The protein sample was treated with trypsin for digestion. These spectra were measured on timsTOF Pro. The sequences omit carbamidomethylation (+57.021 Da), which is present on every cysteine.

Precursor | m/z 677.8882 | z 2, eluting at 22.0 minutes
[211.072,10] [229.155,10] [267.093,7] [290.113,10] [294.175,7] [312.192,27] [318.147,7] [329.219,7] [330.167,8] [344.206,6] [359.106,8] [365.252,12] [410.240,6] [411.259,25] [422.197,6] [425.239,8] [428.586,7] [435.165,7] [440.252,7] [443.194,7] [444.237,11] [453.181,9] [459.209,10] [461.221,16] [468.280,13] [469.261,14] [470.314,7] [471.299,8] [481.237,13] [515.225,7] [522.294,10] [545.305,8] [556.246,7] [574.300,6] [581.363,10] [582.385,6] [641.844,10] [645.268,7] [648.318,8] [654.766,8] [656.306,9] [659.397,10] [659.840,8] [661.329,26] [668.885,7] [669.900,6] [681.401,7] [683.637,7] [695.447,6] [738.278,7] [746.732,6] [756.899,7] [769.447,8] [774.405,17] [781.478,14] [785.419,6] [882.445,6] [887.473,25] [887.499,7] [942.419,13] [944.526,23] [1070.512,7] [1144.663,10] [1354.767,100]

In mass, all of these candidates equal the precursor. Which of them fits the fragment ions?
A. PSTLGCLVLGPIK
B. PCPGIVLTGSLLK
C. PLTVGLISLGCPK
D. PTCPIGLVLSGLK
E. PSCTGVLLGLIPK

C, i.e. PLTVGLISLGCPK.

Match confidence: very strong
Peak assignments:
- precursor, 1354.77
- b3, 312.19
- y6, 661.33
- b4, 411.26
- y9, 944.53
- y7, 774.41
- y4, 461.22
- b8, 781.48
- b5, 468.28
- y10++, 522.29
- b6, 581.36
- precursor-H2O++, 668.89
- y8, 887.50
- y5, 574.30